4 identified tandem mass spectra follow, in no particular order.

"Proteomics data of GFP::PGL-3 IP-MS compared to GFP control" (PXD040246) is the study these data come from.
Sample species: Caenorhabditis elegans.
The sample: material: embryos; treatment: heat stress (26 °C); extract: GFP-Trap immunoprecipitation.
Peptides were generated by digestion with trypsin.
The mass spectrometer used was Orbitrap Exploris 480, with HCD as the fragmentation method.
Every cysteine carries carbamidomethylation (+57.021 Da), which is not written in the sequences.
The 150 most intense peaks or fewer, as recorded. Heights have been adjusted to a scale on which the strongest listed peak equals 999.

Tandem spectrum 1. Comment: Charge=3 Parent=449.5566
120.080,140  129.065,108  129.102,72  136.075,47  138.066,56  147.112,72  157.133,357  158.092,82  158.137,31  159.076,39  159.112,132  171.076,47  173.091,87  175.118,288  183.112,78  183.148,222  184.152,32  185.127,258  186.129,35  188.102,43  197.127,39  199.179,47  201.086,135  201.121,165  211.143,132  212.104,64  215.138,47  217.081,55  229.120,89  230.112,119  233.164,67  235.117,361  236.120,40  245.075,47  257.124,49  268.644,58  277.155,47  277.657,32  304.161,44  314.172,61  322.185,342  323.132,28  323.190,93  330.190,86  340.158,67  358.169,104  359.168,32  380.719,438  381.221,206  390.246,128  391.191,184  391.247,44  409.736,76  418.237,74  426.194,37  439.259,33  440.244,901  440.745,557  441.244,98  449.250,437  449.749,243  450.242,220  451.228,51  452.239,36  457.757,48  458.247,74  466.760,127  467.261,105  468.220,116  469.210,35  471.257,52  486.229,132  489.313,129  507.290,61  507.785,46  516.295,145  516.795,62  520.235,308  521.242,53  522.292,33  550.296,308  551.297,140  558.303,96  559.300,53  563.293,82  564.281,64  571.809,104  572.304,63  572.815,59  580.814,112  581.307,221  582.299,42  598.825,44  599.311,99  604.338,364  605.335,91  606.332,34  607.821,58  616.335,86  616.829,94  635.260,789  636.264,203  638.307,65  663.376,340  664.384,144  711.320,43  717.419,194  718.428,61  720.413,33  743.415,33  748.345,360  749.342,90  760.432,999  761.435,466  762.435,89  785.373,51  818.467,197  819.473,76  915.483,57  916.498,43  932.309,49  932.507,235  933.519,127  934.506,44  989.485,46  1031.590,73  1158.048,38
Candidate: GATQQILDESER
Est. probability: 99%
PTMs: none
Backbone bonds with an ion: 10 of 11
Neutral mass: 1345.648 Da
Peak labels:
635.260  y5+
748.345  y6+
520.235  y4+
175.118  y1+
581.307  b6-H2O+
636.264  y5+ isotope
391.191  y3+
486.229  b5+
230.112  b3+
468.220  b5-H2O+
129.065  b2+
358.169  b4+
599.311  b6+
749.342  y6+ isotope
158.092  y1-NH3+
340.158  b4-H2O+
212.104  b3-H2O+
521.242  y4+ isotope
471.257  int(TQQI)
989.485  y8+
304.161  y2+

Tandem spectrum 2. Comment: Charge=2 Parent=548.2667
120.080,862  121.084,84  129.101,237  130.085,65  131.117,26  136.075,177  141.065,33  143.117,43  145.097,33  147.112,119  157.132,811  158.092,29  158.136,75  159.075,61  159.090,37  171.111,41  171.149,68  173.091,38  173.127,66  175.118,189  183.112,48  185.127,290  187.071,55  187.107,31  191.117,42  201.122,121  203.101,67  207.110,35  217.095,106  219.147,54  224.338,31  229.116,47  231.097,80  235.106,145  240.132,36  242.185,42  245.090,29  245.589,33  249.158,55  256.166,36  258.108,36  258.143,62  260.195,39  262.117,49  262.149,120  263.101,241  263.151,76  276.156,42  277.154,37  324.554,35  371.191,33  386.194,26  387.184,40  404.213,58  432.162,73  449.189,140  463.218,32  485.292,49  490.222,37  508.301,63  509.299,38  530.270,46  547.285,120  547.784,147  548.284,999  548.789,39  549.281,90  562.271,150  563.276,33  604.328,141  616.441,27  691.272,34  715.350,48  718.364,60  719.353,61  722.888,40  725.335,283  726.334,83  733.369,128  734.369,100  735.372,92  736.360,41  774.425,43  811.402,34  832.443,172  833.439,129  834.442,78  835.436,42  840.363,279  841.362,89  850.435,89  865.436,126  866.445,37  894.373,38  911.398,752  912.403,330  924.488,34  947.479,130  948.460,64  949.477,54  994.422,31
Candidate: AIADYICNR
Est. probability: 99%
PTMs: only the fixed ones
Backbone bonds with an ion: 6 of 8
Neutral mass: 1094.519 Da
Peak labels:
157.132  a2+
911.398  y7+
912.403  y7+ isotope
185.127  b2+
725.335  y5+
840.363  y6+
175.118  y1+
136.075  Y immonium
562.271  y4+
449.189  y3+
841.362  y6+ isotope
726.334  y5+ isotope
158.136  a2+ isotope
432.162  y3-NH3+
894.373  y7-NH3+
256.166  b3+
563.276  y4+ isotope
371.191  b4+
463.218  int(IADY)
158.092  y1-NH3+

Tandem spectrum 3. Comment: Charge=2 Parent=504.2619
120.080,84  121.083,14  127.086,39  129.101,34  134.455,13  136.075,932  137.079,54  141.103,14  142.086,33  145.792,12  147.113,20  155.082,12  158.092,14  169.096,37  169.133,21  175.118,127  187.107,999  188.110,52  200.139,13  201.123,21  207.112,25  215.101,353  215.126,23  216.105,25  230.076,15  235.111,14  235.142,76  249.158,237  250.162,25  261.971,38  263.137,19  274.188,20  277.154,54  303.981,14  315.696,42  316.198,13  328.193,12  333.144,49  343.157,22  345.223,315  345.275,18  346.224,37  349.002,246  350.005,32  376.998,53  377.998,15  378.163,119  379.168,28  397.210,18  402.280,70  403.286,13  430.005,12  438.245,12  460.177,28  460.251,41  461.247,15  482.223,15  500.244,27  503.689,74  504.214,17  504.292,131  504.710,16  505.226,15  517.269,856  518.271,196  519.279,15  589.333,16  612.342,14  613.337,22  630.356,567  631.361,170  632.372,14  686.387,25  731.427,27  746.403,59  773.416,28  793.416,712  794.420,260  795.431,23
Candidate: DVYLGDGLR
Est. probability: 99%
PTMs: none
Backbone bonds with an ion: 6 of 8
Neutral mass: 1006.509 Da
Peak labels:
187.107  a2+
136.075  Y immonium
517.269  y5+
793.416  y7+
630.356  y6+
215.101  b2+
345.223  y3+
794.420  y7+ isotope
249.158  int(YL-CO)
518.271  y5+ isotope
631.361  y6+ isotope
175.118  y1+
378.163  b3+
235.142  int(VY-CO)
277.154  int(YL)
137.079  Y immonium isotope
188.110  a2+ isotope
460.251  y4+
346.224  y3+ isotope
379.168  b3+ isotope
500.244  y5-NH3+
250.162  int(YL-CO) isotope
216.105  b2+ isotope
343.157  int(LGDG)
263.137  int(VY)
397.210  y7++
230.076  int(GDG)
519.279  y5+ 2nd isotope
612.342  y6-H2O+
158.092  y1-NH3+
328.193  y3-NH3+

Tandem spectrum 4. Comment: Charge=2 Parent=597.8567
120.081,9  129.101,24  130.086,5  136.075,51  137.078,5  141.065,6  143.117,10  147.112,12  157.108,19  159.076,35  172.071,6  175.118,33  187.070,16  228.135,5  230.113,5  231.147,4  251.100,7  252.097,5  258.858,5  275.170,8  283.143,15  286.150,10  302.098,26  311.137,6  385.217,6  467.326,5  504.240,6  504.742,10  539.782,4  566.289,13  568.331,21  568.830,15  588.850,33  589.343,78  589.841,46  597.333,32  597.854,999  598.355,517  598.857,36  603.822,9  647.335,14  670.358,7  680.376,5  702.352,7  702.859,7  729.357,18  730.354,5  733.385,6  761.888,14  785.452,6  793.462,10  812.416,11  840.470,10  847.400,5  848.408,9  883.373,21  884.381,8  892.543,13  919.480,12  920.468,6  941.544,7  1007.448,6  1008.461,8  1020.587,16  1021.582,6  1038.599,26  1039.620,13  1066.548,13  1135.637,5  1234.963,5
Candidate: RPGVAQALVQR
Est. probability: 99%
PTMs: none
Backbone bonds with an ion: 6 of 10
Neutral mass: 1193.699 Da
Peak labels:
597.854  precursor++
598.355  precursor++ isotope
589.343  precursor-NH3++
589.841  precursor-NH3++ isotope
598.857  precursor++ 2nd isotope
588.850  precursor-H2O++
175.118  y1+
1038.599  y10+
157.108  y1-H2O+
1020.587  b10+
793.462  b8+
286.150  y2-NH3+
941.544  y9+
1021.582  b10+ isotope
385.217  y3-NH3+
785.452  y7+
228.135  int(GVA)
680.376  b7+